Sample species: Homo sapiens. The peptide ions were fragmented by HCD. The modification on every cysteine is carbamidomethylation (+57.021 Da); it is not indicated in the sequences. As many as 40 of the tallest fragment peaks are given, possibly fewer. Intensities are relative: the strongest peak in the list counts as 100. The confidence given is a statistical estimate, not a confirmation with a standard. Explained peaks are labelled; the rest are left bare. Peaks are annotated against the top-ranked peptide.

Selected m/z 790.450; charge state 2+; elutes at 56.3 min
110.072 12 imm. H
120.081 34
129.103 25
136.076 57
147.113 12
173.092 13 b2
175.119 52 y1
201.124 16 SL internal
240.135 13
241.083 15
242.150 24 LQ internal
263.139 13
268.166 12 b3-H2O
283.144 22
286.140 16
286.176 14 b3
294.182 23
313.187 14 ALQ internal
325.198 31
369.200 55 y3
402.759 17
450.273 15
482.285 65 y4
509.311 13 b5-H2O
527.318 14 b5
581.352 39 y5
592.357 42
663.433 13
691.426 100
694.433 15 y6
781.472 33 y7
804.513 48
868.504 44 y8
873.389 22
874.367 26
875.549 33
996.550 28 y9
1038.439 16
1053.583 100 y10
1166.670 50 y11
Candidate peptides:
  TALQLGQSSLVLGHR	0.99
Mods: none; Cleavages seen: 12 of 14; Protein: Nuclear pore membrane glycoprotein 210 (NUP210, Q8TEM1); Protein positions: 311-325; Organism: Homo sapiens; Observed mass: 1578.885 Da; Order not fixed by the main ion series: T1-A2, G13-H14